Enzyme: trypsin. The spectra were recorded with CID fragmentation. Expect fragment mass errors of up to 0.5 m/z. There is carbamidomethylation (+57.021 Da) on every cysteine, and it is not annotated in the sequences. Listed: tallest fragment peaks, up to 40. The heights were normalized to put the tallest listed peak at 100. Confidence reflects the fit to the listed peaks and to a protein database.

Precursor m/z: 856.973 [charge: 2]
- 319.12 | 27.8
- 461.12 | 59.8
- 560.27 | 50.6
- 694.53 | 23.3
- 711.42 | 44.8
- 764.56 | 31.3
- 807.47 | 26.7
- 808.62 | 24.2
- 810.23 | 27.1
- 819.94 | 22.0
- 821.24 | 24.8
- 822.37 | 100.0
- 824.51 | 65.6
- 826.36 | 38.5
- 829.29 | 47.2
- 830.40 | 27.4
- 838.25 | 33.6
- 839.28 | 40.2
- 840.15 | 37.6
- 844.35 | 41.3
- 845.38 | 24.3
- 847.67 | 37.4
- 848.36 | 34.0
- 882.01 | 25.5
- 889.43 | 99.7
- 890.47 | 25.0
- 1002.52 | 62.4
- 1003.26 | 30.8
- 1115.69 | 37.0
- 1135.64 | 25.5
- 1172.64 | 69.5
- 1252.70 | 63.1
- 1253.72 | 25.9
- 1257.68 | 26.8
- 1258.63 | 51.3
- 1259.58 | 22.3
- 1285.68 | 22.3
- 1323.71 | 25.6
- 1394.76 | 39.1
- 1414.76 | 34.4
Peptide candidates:
1) NAIELGLLDTLVAADGK	0.99
Chemical formula: C75H129N19O26
Theoretical neutral mass: 1711.9356 Da
Explained intensity: 55%
Cleavages seen: 11 of 16
Neutral mass: 1711.931 Da
Order not fixed by the main ion series: N1-A2, D9-L11, D15-K17
Peak identities:
319.12,y_3
461.12,y_5
560.27,y_6
889.43,y_9
1002.52,y_10
1115.69,y_11
1172.64,y_12
1285.68,y_13
1414.76,y_14
764.56,y_15 2+
711.42,b_7
824.51,b_8
1252.70,b_12
1323.71,b_13
1394.76,b_14
807.47,b_8-NH3
1135.64,b_11-H2O
847.67,parent-H2O 2+
890.47,y_9 isotope
1253.72,b_12 isotope